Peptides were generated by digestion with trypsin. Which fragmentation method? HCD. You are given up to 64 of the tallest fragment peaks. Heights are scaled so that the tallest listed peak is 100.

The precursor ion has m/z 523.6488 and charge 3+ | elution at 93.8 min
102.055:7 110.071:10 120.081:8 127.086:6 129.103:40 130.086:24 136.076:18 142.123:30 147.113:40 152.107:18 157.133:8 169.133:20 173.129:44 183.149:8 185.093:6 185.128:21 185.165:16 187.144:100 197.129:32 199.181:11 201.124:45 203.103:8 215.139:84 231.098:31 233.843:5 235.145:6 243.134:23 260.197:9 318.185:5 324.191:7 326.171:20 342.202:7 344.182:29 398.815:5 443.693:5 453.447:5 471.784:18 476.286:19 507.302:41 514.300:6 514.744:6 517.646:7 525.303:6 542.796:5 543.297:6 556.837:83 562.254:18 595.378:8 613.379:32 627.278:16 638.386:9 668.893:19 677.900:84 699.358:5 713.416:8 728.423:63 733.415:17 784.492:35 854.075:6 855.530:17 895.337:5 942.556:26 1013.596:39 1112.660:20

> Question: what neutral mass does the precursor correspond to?
From (m/z − 1.00728) × 3 we get 1567.925 Da.

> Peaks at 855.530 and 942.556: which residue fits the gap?
It works out to 87.026, which fits serine (S) (residue mass 87.032).

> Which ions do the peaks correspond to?
147.113 y1+ +K; 260.197 y2+ +L; 187.144 y3++ +L; 784.492 y7+; 855.530 y8+ +A; 942.556 y9+ +S; 471.784 y9++; 1013.596 y10+ +A; 507.302 y10++; 1112.660 y11+ +V; 556.837 y11++; 613.379 y12++ +I; 677.900 y13++ +E; 728.423 y14++ +T; 215.139 b2+ +LT; 344.182 b3+ +E; 129.103 y1-H2O+; 130.086 y1-NH3+; 668.893 y13-H2O++; 197.129 b2-H2O+; 326.171 b3-H2O+; 525.303 b11-H2O++; 517.646 parent-H2O+++; 203.103 internal TE-CO; 231.098 internal TE; 243.134 internal EI; 324.191 internal EIV-H2O; 342.202 internal EIV; 638.386 internal PKGELL; 102.055 E immonium

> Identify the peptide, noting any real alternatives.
{"LTEIVASAPKGELLK": 0.99}

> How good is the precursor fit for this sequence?
The m/z should be 523.6468 in theory, so the error is +3.9 ppm.

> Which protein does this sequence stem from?
Ribosome quality control complex subunit NEMF (NEMF, O60524), residues 170 to 184.

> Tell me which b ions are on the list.
b2 and b3.

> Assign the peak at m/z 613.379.
m/z 613.379, ion y12++, the last 12 residues (IVASAPKGELLK), charge 2+.